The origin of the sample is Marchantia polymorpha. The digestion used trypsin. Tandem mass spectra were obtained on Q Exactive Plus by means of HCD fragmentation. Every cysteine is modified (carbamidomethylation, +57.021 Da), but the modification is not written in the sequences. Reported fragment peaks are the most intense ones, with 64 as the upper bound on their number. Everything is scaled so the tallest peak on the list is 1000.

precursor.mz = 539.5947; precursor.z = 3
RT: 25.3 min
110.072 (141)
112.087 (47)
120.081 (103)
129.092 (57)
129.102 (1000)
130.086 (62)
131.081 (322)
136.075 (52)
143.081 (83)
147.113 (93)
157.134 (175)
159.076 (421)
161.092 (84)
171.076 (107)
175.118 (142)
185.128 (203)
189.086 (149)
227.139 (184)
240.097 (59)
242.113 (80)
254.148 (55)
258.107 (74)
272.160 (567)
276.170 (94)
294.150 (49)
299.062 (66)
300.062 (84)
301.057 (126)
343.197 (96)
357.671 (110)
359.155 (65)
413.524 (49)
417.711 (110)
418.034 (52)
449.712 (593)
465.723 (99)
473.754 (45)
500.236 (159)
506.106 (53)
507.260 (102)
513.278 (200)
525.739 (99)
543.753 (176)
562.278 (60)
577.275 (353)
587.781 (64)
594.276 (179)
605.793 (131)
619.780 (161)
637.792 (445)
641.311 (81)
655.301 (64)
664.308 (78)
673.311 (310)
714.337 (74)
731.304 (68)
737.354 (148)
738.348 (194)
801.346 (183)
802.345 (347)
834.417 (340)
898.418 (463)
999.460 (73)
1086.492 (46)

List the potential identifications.
SALASTSTPSHPM[Oxidation]SAR, probability 0.99

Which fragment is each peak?
449.712: y8++
272.160: b3
898.418: y8
637.792: y12++
159.076: b2
577.275: y5
834.417: y8-CH4SO
131.081: a2
673.311: y13++
185.128: internal AL
513.278: y5-CH4SO
594.276: y11++
543.753: y10++
157.134: internal AL-CO
500.236: y9++
189.086: internal ST
175.118: y1
110.072: immonium H
605.793: y12-CH4SO++
357.671: y6++
417.711: y8-CH4SO++
171.076: internal ST-H2O
343.197: b4
161.092: internal ST-CO
641.311: y13-CH4SO++
664.308: y13-H2O++
714.337: y6
999.460: y9
562.278: y11-CH4SO++
254.148: b3-H2O
112.087: immonium R-NH3
1086.492: y10